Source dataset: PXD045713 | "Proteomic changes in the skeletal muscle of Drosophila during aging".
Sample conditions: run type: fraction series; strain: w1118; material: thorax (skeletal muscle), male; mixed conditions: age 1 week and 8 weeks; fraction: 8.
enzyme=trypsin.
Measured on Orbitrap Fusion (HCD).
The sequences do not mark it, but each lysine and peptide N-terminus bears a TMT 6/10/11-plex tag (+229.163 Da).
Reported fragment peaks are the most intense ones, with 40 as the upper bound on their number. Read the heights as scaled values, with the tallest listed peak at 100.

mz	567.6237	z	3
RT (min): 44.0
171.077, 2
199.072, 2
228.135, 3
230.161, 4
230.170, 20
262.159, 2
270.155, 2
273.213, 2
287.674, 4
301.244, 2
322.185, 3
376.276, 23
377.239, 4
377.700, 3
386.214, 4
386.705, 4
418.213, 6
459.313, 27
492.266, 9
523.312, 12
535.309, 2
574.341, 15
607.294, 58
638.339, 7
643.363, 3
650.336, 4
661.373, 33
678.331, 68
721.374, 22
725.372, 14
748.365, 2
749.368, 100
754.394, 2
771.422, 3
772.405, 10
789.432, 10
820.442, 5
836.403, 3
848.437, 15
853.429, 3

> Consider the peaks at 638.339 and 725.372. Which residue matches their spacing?
Delta = 87.033; match: serine (S) (residue mass 87.032).

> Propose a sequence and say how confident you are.
FDDAAVQSDM[Oxidation]K
ID confidence: 0.99
Close rivals: none close

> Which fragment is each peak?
{"internal VQ": 228.135, "y2-CH4SO(2+)": 230.161, "whole tag": 230.170, "y2(2+)": 262.159, "y1": 376.276, "b1": 377.239, "y5-H2O(2+)": 418.213, "y2-CH4SO": 459.313, "b2": 492.266, "y2": 523.312, "y3-CH4SO": 574.341, "b3": 607.294, "y3": 638.339, "a4": 650.336, "y4-CH4SO": 661.373, "b4": 678.331, "a5": 721.374, "y4": 725.372, "b5": 749.368, "y5-CH4SO": 789.432, "a6": 820.442, "y5-NH3": 836.403, "b6": 848.437, "y5": 853.429}

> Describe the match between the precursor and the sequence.
The error is 0.0 ppm, given a calculated m/z of 567.6237.

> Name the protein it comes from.
Heat shock 70 kDa protein cognate 4 (Hsc70-4, P11147), residues 78 to 88.

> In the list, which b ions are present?
b1, b2, b3, b4, b5 and b6.